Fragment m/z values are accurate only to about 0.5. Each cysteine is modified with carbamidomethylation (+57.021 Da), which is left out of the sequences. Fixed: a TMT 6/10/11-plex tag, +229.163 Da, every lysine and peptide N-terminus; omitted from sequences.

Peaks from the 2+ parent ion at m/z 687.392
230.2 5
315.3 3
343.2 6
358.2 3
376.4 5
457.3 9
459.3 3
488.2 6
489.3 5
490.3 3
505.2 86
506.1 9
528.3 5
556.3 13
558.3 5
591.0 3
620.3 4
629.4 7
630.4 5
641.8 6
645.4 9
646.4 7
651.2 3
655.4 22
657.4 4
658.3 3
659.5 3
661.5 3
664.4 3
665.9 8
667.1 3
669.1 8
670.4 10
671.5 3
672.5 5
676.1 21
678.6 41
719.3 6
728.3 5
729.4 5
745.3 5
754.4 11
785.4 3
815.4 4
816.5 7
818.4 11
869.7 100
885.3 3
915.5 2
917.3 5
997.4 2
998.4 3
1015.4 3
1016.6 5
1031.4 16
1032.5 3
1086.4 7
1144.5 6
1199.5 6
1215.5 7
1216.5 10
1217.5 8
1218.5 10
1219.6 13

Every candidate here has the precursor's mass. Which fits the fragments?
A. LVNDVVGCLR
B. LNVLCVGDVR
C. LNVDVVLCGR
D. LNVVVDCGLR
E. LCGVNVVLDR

Choice D, LNVVVDCGLR. b and y ions matched: 9 for A, 9 for B, 11 for C, 15 for D and 5 for E.

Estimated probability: 0.99
Fragment ions: y4 = 505.2, y5 = 620.3, y6 = 719.3, y7 = 818.4, y8(2+) = 459.3, y9 = 1031.4, b1 = 343.2, b2 = 457.3, b3 = 556.3, b4 = 655.4, b5 = 754.4, b6 = 869.7, b8 = 1086.4, b9 = 1199.5, y4-17 = 488.2, a1 = 315.3, a3 = 528.3, precursor-18(2+) = 678.6, y4 13C = 506.1, y9 13C = 1032.5